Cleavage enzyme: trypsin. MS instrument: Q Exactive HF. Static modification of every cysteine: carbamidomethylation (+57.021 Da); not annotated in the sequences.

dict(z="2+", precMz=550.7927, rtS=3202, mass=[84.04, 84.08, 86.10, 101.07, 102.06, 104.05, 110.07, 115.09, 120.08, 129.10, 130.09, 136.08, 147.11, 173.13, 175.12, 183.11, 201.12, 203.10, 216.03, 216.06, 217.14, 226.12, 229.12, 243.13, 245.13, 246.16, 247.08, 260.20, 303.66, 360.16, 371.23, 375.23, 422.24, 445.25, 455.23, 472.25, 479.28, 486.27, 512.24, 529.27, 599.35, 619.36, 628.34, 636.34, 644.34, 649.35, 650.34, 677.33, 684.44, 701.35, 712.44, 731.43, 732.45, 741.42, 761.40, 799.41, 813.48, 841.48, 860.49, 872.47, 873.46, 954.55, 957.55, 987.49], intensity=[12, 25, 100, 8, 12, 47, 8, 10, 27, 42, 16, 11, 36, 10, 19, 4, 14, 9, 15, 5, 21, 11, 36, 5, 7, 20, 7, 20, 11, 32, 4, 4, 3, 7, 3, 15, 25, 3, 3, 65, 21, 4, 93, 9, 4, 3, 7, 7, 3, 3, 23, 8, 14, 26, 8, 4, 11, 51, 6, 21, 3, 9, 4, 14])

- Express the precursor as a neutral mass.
  It comes to 1099.571 Da, via (m/z − 1.00728) × 2.

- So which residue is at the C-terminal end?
  R = arginine.

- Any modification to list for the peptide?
  No, there is none to report.

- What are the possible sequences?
  IDMIVGPEAR - confident

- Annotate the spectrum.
  imm. E-18 = 84.04, imm. L/I = 86.10, imm. E = 102.06, imm. M = 104.05, y1 = 175.12, a2 = 201.12, int(MI-28) = 217.14, b2 = 229.12, int(MI) = 245.13, y2 = 246.16, int(DM) = 247.08, b3 = 360.16, b4-18 = 455.23, y4 = 472.25, y5-17 = 512.24, y5 = 529.27, y6 = 628.34, y7 = 741.42, y8 = 872.47, y9 = 987.49

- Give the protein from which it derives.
  Adenine phosphoribosyltransferase (apt, Q8DT95), residues 49 to 58.